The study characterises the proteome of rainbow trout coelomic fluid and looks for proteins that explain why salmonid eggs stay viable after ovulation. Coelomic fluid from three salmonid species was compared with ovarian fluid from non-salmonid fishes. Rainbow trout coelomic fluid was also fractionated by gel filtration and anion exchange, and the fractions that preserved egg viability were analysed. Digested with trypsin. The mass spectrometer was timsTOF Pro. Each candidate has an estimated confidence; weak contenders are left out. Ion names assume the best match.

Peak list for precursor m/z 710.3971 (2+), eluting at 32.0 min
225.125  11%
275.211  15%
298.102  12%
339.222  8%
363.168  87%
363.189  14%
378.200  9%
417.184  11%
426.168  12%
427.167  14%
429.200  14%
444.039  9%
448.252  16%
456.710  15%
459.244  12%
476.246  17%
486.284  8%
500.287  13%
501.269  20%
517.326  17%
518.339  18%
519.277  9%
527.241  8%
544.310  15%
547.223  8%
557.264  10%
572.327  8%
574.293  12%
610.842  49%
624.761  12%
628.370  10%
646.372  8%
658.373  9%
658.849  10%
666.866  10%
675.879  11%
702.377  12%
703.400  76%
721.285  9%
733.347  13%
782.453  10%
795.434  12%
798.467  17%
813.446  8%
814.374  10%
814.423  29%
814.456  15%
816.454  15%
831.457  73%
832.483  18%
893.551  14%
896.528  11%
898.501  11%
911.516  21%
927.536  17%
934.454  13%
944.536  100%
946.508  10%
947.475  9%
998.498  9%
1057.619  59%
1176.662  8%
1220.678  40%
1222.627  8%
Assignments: 275.21 = y2+ +KK; 517.33 = y4+ +EL; 646.37 = y5+ +E; 703.40 = y6+ +G; 831.46 = y7+ +Q; 944.54 = y8+ +I; 1057.62 = y9+ +I; 1220.68 = y10+ +Y; 610.84 = y10++; 363.17 = b3+ +AQY; 476.25 = b4+ +I; 628.37 = y5-H2O+; 813.45 = y7-H2O+; 814.42 = y7-NH3+; 448.25 = a4+
Proposed peptide: AQYIIQGEELKK, probability 99%
Theoretical neutral mass: 1418.7769 Da | Mass error: +1.9 ppm | Cleavages seen: 8 of 11 | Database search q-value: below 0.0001 | Source protein: Alpha-2-macroglobulin-like (LOC116038854, A0A8C9Y2E2) | Position in protein: 475-486